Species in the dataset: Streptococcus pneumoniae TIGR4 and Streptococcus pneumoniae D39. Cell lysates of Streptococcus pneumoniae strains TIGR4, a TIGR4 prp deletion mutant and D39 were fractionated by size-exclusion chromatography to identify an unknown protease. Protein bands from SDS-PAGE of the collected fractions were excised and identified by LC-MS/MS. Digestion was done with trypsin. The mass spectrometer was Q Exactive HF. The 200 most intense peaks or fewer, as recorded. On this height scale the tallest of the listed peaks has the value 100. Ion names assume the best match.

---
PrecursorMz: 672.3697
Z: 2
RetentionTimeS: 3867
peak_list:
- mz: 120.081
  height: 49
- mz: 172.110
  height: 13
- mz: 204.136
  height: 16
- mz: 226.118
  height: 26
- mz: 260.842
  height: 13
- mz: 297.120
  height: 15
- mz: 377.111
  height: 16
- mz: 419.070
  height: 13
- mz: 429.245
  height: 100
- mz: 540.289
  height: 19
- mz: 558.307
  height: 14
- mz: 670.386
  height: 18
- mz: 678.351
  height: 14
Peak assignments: [(204.136, "y2 +GK"), (429.245, "y4 +PQ"), (670.386, "y6 +IQ"), (297.120, "b3-H2O"), (172.110, "a2"), (226.118, "QP internal"), (120.081, "immonium F")]
ID: QADFLVIQPQGK
ID confidence: fairly confident, 90%
Error: +0.3 ppm
Intensity explained: 73%
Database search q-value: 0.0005
Protein match: Atz/Trz family protein (SPD_1190, A0A0H2ZLS2)
Residues: 365-376
Observed mass: 1342.725 Da
Stretches of unproven order: Q1-V6, I7-Q8, P9-Q10, G11-K12